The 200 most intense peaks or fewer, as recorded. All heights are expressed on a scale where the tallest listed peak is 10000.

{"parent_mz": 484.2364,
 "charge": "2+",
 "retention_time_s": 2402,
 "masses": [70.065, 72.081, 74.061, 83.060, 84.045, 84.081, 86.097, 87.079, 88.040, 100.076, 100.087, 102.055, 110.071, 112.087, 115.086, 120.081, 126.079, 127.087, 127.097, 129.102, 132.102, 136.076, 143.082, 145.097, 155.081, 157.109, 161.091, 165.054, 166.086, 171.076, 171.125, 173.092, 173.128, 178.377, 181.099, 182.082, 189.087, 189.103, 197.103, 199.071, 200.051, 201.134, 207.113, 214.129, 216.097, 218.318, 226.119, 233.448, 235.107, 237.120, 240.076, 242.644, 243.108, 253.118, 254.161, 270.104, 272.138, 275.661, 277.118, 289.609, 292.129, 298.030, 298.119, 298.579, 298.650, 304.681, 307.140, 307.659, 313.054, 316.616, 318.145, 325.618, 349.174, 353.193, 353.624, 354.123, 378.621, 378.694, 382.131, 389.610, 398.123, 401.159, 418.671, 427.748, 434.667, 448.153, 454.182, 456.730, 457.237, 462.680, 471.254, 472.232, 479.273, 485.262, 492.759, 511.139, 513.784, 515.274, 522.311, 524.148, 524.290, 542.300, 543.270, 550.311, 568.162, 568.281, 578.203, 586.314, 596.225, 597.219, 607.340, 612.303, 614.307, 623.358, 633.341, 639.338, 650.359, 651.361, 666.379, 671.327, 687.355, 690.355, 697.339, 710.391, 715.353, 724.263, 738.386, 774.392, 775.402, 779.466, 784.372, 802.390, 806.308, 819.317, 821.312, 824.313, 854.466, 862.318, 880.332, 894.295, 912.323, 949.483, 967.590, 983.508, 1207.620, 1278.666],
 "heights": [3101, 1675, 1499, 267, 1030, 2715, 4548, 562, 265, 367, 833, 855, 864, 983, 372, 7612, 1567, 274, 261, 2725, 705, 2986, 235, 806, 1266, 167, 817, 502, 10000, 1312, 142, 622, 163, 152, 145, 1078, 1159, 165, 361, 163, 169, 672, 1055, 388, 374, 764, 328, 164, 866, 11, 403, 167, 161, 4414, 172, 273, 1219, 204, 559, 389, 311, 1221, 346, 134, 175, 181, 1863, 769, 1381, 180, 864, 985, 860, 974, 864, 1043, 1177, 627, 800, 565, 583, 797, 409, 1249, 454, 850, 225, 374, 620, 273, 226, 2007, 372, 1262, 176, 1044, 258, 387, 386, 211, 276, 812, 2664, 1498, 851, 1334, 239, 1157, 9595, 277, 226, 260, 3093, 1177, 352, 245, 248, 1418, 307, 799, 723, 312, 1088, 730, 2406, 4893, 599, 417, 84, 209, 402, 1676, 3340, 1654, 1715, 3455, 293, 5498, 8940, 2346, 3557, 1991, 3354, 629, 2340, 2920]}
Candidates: {"RPAM(+15.99)AATSF": "very high, 99%"}
Chemical formula: C41H66N12O13S
Calculated mass: 966.4593 Da
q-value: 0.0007
Taxon: Homo sapiens
Precursor neutral mass: 966.458 Da
Order not shown by the fragments: R1-P2, A3-M4
Fragment assignments: imm(P) at 70.07 | imm(T) at 74.06 | imm(R-NH3) at 112.09 | imm(F) at 120.08 | y1 at 166.09 | y2-H2O at 235.11 | y2 at 253.12 | b2 at 254.16 | b5^2 at 272.14 | b6-H2O^2 at 298.65 | b6^2 at 307.66 | b7-H2O^2 at 349.17 | b4 at 472.23 | b5-CH4SO at 479.27 | a5 at 515.27 | b5 at 543.27 | b6-CH4SO at 550.31 | a6 at 586.31 | b6 at 614.31 | b7-CH4SO at 651.36 | a7 at 687.36 | b7-H2O at 697.34 | b7 at 715.35 | b8-CH4SO at 738.39 | a8 at 774.39 | a8 isotope at 775.40 | b8-H2O at 784.37 | b8 at 802.39

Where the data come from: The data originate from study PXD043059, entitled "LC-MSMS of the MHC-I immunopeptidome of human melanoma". Organism(s): Homo sapiens. Sample conditions: extract: MHC class I immunoprecipitated peptides. Protease: none. MS instrument: orbitrap.